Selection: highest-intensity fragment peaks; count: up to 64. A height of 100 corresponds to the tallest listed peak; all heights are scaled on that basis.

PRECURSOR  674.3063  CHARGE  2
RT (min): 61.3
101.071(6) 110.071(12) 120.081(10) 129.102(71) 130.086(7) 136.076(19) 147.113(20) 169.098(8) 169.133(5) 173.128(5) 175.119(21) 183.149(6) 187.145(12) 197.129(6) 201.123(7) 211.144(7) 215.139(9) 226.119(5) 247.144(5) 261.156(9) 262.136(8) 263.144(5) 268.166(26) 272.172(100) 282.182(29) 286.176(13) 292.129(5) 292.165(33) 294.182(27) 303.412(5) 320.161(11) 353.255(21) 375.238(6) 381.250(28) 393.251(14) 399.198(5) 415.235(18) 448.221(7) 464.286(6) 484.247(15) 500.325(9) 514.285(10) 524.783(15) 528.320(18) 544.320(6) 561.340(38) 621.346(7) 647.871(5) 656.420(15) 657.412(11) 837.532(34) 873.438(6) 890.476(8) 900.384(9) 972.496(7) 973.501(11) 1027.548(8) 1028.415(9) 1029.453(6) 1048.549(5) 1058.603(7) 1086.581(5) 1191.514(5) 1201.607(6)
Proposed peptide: (+57.02)-VYQWDDPDPR (high, 85%)
Calculated monoisotopic mass: 1346.5891 Da; Error: +6.6 ppm; Share of listed intensity explained: 33%; From protein: Fatty acid synthase (FASN, P49327); Protein positions: 958-967; Organism: Homo sapiens; Residues whose order the peaks leave open: W4-D6, P7-D8
Matched peaks: y1 175.119; y2 272.172; y4 484.247; y7 900.384; y9 1191.514; b2 320.161; b3 448.221; a1 129.102; a2 292.165; imm Q 101.071; imm Y 136.076

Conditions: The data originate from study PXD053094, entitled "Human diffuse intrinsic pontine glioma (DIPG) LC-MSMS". Origin (species): Homo sapiens. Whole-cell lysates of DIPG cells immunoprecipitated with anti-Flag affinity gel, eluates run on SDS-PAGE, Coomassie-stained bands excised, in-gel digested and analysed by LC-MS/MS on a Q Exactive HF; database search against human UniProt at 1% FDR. Recorded for this sample: material: anti-Flag immunoprecipitate from whole-cell lysate; extract: Flag affinity pull-down, SDS-PAGE gel bands. Proteolysis: trypsin. Run on Q Exactive HF, fragmented with HCD.